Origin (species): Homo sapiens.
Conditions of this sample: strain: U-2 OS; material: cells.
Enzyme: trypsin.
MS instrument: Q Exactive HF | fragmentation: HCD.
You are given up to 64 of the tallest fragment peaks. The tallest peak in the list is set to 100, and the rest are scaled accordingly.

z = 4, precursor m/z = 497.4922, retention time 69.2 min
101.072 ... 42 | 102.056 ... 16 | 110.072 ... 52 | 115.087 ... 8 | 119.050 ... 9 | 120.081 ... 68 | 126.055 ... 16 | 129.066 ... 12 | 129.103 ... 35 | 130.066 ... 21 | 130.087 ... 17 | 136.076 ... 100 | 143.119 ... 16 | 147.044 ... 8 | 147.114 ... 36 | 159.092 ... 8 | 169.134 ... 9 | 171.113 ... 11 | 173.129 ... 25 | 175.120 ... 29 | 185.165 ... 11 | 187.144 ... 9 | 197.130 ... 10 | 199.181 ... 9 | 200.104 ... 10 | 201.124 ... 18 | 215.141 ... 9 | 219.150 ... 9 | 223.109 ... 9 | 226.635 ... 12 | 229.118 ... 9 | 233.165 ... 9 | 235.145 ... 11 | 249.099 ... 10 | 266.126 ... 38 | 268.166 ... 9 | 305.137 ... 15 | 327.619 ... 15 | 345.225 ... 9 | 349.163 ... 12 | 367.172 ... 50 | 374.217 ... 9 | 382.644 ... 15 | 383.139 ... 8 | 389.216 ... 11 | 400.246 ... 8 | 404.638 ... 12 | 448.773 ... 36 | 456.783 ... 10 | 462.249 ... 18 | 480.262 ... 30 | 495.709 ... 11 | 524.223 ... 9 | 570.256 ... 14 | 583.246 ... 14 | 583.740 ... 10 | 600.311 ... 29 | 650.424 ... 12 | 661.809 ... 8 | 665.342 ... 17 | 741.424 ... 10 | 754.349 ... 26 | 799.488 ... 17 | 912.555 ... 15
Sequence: HQTLQGLAFPLQPEAQR plus an iron(III) ion in place of three protons (+52.911 Da), site not determined, 0.40
Precursor neutral mass: 1985.940 Da
Annotation: immonium F = 120.08, immonium H = 110.07, b3 = 367.17, immonium Q = 101.07, b2 = 266.13, b4 = 480.26, y1 = 175.12, y13++ = 754.35, b4-H2O = 462.25, b6 = 665.34, b3-H2O = 349.16, b2-NH3 = 249.10, y3 = 374.22, y11++ = 661.81